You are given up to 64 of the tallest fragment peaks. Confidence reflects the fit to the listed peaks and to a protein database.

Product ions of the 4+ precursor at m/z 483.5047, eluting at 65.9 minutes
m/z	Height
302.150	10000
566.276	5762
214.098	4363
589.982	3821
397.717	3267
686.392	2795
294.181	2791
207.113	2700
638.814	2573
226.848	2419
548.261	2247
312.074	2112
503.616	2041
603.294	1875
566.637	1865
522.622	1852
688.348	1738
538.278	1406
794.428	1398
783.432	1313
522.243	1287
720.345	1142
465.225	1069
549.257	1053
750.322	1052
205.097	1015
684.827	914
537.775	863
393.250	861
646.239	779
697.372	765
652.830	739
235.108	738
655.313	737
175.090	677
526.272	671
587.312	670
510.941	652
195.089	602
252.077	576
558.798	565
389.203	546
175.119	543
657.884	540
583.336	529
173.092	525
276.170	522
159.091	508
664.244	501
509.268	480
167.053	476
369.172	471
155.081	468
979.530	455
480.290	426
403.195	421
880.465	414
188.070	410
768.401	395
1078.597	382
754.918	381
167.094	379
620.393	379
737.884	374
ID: YAMGHGGLRPEAAGAVVFK
Chance of being right: 99%
Mods: none
Share of listed intensity explained: 26%
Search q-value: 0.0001
Measured neutral mass: 1929.990 Da
Residues whose order the peaks leave open: G7-G14, F18-K19
Identified fragments:
m/z 207.113: a2
m/z 235.108: b2
m/z 276.170: y2-H2O
m/z 294.181: y2
m/z 393.250: y3
m/z 503.616: y15^3
m/z 522.622: y16^3
m/z 589.982: y18^3
m/z 657.884: y13^2
m/z 684.827: b14^2
m/z 686.392: y14^2
m/z 720.345: b15^2
m/z 754.918: y15^2
m/z 783.432: y16^2

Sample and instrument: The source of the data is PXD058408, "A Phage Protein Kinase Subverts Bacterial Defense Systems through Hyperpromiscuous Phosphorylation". Sample: Escherichia coli. Experimental condition: material: cells. Enzyme: trypsin. Precursors were fragmented using HCD.